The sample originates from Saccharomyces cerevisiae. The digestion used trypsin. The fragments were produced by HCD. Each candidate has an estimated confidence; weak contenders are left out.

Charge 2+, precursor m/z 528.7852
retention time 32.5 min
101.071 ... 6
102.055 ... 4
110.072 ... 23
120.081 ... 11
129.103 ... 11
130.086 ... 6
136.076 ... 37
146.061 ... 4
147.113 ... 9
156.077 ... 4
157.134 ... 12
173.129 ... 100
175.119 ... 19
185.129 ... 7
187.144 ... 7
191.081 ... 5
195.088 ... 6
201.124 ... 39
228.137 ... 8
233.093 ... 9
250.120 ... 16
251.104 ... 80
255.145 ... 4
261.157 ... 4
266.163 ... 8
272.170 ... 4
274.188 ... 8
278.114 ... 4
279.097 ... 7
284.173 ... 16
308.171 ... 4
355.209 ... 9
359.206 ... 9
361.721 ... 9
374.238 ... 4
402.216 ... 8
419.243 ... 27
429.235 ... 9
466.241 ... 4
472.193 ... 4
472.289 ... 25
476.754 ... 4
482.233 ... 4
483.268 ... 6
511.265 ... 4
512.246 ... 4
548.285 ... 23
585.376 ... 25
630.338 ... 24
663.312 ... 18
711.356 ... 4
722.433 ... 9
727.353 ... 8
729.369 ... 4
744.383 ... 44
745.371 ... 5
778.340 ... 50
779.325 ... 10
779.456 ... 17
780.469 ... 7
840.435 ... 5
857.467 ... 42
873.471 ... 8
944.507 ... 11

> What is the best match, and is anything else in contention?
NYGHIISPR
Conf.: firm

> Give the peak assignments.
175.119 -> y1 +R, 272.170 -> y2 +P, 359.206 -> y3 +S, 472.289 -> y4 +I, 585.376 -> y5 +I, 722.433 -> y6 +H, 361.721 -> y6++, 779.456 -> y7 +G, 278.114 -> b2 +NY, 472.193 -> b4 +GH, 255.145 -> y2-NH3, 228.137 -> y4-NH3++, 250.120 -> a2, 308.171 -> int(GHI), 110.072 -> imm(H), 136.076 -> imm(Y)

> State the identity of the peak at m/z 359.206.
The annotation at m/z 359.206 is y3, which stands for the last 3 residues (SPR), charge 1+.

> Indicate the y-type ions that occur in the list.
y1, y2, y3, y4, y5, y6 and y7.

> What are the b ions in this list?
b2 and b4.